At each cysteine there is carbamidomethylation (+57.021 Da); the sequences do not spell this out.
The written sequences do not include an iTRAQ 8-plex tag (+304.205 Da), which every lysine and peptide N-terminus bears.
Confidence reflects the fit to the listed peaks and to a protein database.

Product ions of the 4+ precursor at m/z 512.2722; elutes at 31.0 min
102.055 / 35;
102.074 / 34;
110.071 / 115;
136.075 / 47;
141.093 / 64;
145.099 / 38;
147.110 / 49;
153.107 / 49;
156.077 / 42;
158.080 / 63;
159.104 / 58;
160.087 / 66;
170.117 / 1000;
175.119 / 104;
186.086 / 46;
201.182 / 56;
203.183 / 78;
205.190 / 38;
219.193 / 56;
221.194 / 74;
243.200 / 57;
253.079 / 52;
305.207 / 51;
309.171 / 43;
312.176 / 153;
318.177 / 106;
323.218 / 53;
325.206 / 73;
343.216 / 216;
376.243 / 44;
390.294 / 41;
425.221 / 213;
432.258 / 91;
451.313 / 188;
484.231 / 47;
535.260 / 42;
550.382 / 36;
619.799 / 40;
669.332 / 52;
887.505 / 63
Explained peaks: y1 = 175.119 | y2 = 312.176 | b8^2 = 619.799 | b9^2 = 669.332 | Imm-E = 102.055 | Imm-H = 110.071 | Imm-Y = 136.075
Candidate: GSEEPDRYVILGNHR
P(correct): 90%
Lower-ranked matches: none found
Elemental formula: C81[13C]7H140N27[15N]O28; Error: -0.0 ppm; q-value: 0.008

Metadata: This sample is of Penaeus vannamei origin. Cleaved with trypsin. The instrument used was Q Exactive HF.